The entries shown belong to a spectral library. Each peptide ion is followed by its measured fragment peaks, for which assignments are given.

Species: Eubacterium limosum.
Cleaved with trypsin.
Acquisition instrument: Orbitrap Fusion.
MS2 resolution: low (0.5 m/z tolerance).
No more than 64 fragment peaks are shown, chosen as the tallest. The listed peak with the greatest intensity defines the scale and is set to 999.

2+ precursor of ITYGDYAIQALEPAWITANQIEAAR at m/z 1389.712
611.49=54
615.61=46
687.27=46 <y6>
801.42=49 <y7>
872.39=58 <y8>
973.53=127 <y9>
1055.69=59
1069.40=53 <y10-NH3>
1078.40=61 <b10-H2O>
1086.64=185 <y10>
1087.62=66 <y10 iso1>
1096.57=104 <b10>
1191.60=73 <b11-H2O>
1207.44=60
1209.55=140 <b11>
1272.60=128 <y11>
1273.69=118 <y11 iso1>
1283.00=57
1320.62=133 <b12-H2O>
1321.63=68
1322.57=90
1331.26=48
1337.75=95
1338.58=458 <b12>
1339.64=316 <b12 iso1>
1340.65=89
1350.19=158
1434.40=77
1439.99=47
1440.66=999 <y13>
1441.70=888 <y13 iso1>
1442.73=292
1443.68=45
1487.36=75
1506.61=56 <b14>
1513.76=45
1554.87=84
1564.57=45
1569.83=194 <y14>
1570.71=400
1571.76=77
1579.44=144
1582.79=124
1583.87=149
1643.71=125
1675.53=61
1682.91=71 <y15>
1683.86=166
1692.76=57 <b15>
1693.79=80
1701.76=174
1702.76=90
1753.74=87 <y16>
1754.79=160
1756.02=61
1769.85=45
1777.06=73
1778.02=73
1802.10=54
1805.61=79
1806.74=130
1807.76=66
1881.87=49 <y17>
1882.91=167
Conf.: 99%

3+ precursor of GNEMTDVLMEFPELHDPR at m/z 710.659
272.20=374 <y2>
273.26=37
284.14=52 <b3-NH3>
301.20=68 <b3>
339.20=92
415.22=40 <b4-NH3>
432.35=72
506.02=74 <y8^2>
516.29=35 <b5-NH3>
533.32=25 <b5>
570.52=47 <y9^2>
592.35=55
613.37=20
636.11=149 <y10^2>
637.03=25
642.10=20
648.15=40 <b6>
653.98=38 <y16^3>
680.15=17
692.67=282 <y11^2>
693.65=83
699.22=490
699.83=274
730.41=39 <b7-NH3>
739.45=58
740.41=21
742.17=87 <y12^2>
743.16=18
747.42=37
799.68=286 <y13^2>
800.50=86
843.44=39 <b8-NH3>
844.46=28
850.21=999 <y14^2>
851.12=313
860.51=30 <b8>
868.49=25
906.69=35
912.66=96
913.52=36
915.74=704 <y15^2>
916.62=236
921.20=266 <b16-H2O^2>
921.99=82
922.61=42
930.18=457 <b16^2>
931.06=210
971.20=70 <y16-H2O^2>
972.15=26
980.21=524 <y16^2>
981.00=173
981.63=48
991.50=17 <b9>
999.44=41
1000.40=20
1103.48=19
1112.61=39
1113.51=18
1120.53=29 <b10>
1267.54=21 <b11>
1326.66=18
1427.72=35
1428.69=21
1558.74=22
Conf.: 99%

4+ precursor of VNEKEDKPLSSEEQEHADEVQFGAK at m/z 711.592
422.24=95 <y4>
551.31=142
600.28=83 <b5>
618.29=227
621.59=144
627.55=425 <b16^3>
641.34=128
649.17=129 <y6>
650.30=91
651.15=233
653.97=130
655.60=80
659.07=121
661.97=180
664.86=79
667.85=721 <y18^3>
668.79=77
670.90=114
676.50=92
677.37=361
678.32=109
679.62=122
682.66=162
687.06=445
689.48=188
690.14=100
691.18=102
693.93=105
702.82=280
703.47=173
732.56=246
744.43=91 <y13^2>
748.75=246
778.45=119 <y7>
780.38=89
786.09=175
791.87=150
808.61=127
828.62=144
834.80=562 <y22^3>
843.44=202 <b7>
844.41=136 <b7 iso1>
852.55=259 <y15^2>
853.49=171
871.68=569 <b15^2 or y23-H2O^3>
872.48=157
877.55=400 <y23^3>
878.20=228
887.23=80
893.34=264 <y8>
894.37=137 <y8 iso1>
896.07=999 <y16^2>
897.02=336
897.89=92
909.81=218
910.74=105
915.65=187
919.38=122
952.63=214 <y17^2>
953.43=109
964.47=259 <y9>
965.50=185 <y9 iso1>
1001.17=515 <y18^2>
1001.85=188
Conf.: 99%